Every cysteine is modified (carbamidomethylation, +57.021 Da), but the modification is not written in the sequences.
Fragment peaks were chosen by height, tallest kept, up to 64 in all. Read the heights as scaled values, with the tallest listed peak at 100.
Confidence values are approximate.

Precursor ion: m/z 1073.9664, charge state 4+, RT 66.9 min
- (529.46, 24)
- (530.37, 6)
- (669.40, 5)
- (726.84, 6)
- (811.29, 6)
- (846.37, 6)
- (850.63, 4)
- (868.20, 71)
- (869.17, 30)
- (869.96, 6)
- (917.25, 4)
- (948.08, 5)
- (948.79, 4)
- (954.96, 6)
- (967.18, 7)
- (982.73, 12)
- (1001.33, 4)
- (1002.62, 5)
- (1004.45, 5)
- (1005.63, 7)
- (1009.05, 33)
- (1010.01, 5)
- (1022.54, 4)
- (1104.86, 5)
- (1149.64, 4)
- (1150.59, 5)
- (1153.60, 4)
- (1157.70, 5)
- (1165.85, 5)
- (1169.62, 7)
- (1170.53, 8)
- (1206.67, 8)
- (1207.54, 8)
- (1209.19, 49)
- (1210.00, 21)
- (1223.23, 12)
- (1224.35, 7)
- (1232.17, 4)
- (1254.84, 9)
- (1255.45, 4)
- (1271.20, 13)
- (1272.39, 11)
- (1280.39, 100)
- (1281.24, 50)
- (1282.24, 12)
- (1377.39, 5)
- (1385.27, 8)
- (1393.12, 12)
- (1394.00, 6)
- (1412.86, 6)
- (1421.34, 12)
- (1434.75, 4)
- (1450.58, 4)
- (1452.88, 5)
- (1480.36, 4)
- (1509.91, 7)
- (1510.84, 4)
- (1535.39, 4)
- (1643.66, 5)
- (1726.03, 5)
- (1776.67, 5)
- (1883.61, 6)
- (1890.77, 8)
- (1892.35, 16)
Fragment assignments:
- y4, 529.46
- y7 +TTD, 846.37
- y9 +CY, 1169.62
- y11 +PW, 1452.88
- y12 +G, 1509.91
- y14(2+) +PQ, 868.20
- y22(2+), 1385.27
- y30(3+), 1209.19
- y31(3+) +H, 1254.84
- b6, 669.40
- b17(2+), 1002.62
- b20(2+) +NPD, 1165.85
- b22(2+) +ND, 1280.39
- b25(2+) +PQG, 1421.34
- y11-18, 1434.75
- b22-18(2+), 1271.20
- y16(2+) or b9, 982.73
- y4+i, 530.37
- y12+i, 1510.84
Top hit: (fo)-FSPATHPSEGLEENYCRNPDNDPQGPWCYTTDPEKR, 0.20; or FS(fo)PATHPSEGLEENYCRNPDNDPQGPWCYTTDPEKR, 0.05
The site of the modification is ambiguous.
Measured neutral mass: 4291.836 Da

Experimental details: Derived from Homo sapiens. Sample conditions: material: blood plasma, immunodepleted of 14 abundant proteins. The enzyme used for digestion was trypsin. These are CID spectra acquired on LTQ Orbitrap Elite. Expect fragment mass errors of up to 0.5 m/z.